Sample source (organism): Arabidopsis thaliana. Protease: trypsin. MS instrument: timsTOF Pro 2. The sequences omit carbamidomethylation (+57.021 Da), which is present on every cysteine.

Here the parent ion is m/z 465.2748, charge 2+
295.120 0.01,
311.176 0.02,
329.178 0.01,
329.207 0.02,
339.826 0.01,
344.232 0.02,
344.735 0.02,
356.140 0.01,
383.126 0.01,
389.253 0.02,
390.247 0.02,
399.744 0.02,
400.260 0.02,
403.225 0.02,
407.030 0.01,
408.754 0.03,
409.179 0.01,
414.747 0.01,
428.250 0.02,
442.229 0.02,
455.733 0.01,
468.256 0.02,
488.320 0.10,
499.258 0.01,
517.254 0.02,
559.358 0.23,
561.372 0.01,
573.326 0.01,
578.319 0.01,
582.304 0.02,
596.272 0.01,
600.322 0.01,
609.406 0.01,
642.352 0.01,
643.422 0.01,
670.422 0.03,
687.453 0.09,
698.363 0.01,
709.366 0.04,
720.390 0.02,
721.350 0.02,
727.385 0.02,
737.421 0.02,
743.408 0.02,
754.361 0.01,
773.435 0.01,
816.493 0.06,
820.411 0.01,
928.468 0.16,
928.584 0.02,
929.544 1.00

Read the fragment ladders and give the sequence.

The precursor m/z of 465.2748 at charge 2+ translates to a neutral mass of 928.535 Da.

y series, read from the C-terminus, beginning at water plus a proton (19.018):
y? 389.253: +370.235 = a stretch that the mass alone does not identify
y? 488.320: +99.067 = V
y? 559.358: +71.038 = A
y? 687.453: +128.095 = K
y? 816.493: +129.040 = E
Remaining mass between the last y ion and MH+: 113.05 = A with the terminal +42.01

Reading the b ions from the N-terminus, with a proton (1.007) as the start:
b? 442.229: +441.222 = a stretch that the mass alone does not identify
b? 642.352: +200.123 = maybe L/I + S, or T + V; order not shown
Gap between the last b ion and the whole peptide (MH+, less water): 269.18 = maybe L/I + R; order not shown

Between the cleavages of b 642.352 and y 389.253, by the precursor mass: 101.06 = T

These singly charged ions give only part of the sequence: [Acetyl]-AEKAVT[269.18].

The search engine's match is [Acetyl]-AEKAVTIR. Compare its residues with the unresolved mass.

- IR: calculated 269.185, observed 269.18
Whole peptide: calculated 928.534 Da, measured 928.535.

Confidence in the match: 99%
Marked peaks: 929.544 p, 559.358 y5, 488.320 y4, 687.453 y6, 816.493 y7, 408.754 y7^2, 670.422 y6-NH3, 442.229 b4, 389.253 y3, 400.260 internal KAVT, 399.744 y7-H2O^2, 344.232 y6^2, 428.250 internal EKAV, 737.421 b7-H2O, 642.352 b6